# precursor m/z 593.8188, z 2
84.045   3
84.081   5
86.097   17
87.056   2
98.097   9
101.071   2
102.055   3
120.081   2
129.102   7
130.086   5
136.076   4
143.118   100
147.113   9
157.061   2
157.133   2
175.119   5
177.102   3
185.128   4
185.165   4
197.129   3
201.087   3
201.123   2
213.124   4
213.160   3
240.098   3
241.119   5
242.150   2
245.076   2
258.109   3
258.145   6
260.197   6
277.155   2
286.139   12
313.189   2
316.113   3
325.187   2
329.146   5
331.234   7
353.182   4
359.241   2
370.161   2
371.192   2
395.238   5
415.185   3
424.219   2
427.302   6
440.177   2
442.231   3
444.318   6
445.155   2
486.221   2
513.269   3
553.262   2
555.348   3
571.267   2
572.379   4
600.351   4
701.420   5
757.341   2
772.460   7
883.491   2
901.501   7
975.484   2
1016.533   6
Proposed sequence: [Carbamidomethyl]-LDEAEQLALK 45% or [Carbamidomethyl]-LDEAEQIALK 45%
Measured neutral mass: 1185.623 Da
Fragment assignments under the best match:
- imm. E-H2O, 84.045
- imm. K-NH3, 84.081
- imm. L/I, 86.097
- imm. Q, 101.071
- imm. E, 102.055
- y(1)-H2O, 129.102
- y(1)-NH3, 130.086
- a(1), 143.118
- y(1), 147.113
- int LA-CO, 157.133
- int LA, 185.128
- int EA, 201.087
- int EQ-H2O, 240.098
- int QL, 242.150
- int DE, 245.076
- int EQ, 258.109
- a(2), 258.145
- y(2), 260.197
- b(2), 286.139
- int QLA, 313.189
- int DEA, 316.113
- int AEQ, 329.146
- y(3), 331.234
- int EQL-H2O, 353.182
- int EQL, 371.192
- b(3), 415.185
- int AEQL, 442.231
- y(4), 444.318
- int DEAE, 445.155
- b(4), 486.221
- y(5)-NH3, 555.348
- y(5), 572.379
- y(6), 701.420
- y(7), 772.460
- y(8)-H2O, 883.491
- y(8), 901.501
- y(9), 1016.533

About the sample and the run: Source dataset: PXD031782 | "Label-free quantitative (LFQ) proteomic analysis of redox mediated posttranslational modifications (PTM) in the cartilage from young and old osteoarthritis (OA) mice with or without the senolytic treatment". Origin (species): Mus musculus. Experimental condition: strain: C57BL/6; material: knee joint cartilage; health: osteoarthritis (anterior cruciate ligament transection). Protease used: trypsin. Analysis was carried out on Q Exactive HF.